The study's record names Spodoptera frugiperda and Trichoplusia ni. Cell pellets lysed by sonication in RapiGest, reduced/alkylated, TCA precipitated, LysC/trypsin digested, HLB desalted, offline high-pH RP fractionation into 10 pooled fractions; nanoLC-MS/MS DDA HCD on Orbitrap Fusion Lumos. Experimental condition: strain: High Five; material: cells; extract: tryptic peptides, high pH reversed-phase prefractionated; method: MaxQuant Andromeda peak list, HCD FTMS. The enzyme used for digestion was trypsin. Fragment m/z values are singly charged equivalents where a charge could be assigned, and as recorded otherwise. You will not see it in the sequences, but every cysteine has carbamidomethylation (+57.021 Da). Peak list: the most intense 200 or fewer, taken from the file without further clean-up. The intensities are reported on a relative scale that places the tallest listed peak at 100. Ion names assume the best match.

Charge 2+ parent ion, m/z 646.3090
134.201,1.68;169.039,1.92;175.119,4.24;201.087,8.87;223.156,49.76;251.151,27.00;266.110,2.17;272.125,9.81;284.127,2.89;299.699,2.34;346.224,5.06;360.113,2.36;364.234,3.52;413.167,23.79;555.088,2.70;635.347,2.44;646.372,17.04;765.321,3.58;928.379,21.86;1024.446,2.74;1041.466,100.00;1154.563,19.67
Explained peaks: y1 +R (175.119), y6 (765.321), y7 +Y (928.379), y8 +I (1041.466), y9 +I (1154.563), b2 +HI (251.151), b3 +I (364.234), y8-NH3 (1024.446), b3-H2O (346.224), a2 (223.156)
Call: HIIYTNMEDR
Probability correct: 0.99
Other possibilities: nothing close
Mods: none
Mass error: +0.6 ppm
Intensity explained: 75%
Bond coverage: 5 of 9
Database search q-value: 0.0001